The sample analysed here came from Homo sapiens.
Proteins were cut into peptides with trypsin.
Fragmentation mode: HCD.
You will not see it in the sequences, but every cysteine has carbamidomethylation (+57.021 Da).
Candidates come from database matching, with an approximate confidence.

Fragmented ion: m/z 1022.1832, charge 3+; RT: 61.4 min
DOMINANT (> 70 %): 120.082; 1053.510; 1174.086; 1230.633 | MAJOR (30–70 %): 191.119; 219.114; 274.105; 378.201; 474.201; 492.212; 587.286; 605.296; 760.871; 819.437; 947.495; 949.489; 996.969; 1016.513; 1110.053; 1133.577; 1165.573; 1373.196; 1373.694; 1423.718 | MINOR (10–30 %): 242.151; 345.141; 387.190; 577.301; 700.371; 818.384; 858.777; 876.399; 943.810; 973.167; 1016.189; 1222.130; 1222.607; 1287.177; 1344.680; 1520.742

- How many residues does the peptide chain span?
  It contains 27 residues.

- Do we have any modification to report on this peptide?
  No reportable modification.

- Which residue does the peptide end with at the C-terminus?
  Residue: lysine (K).

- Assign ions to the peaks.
    378.201 y4+
  819.437 y8+
  947.495 y9+
  1133.577 y10+
  1520.742 y13+
  760.871 y13++
  818.384 y14++
  996.969 y17++
  1053.510 y18++
  1110.053 y19++
  1174.086 y20++
  1230.633 y21++
  1287.177 y22++
  1344.680 y23++
  1373.196 y24++
  1423.718 y25++
  219.114 b2+
  492.212 b5+
  605.296 b6+
  1165.573 y20-NH3++
  474.201 b5-H2O+
  587.286 b6-H2O+
  700.371 b7-H2O+
  191.119 a2+
  577.301 a6+
  1016.513 precursor-NH3+++
  242.151 int. IQ
  274.105 int. TGD
  345.141 int. ATGD
  387.190 int. TGDI
  120.082 imm(F)
  1373.694 y24++ iso1

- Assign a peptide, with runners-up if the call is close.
  FATGDIIQIINKDDSNWWQGRVEGSSK
Probability correct: 99%

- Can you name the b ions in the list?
  b2, b5 and b6.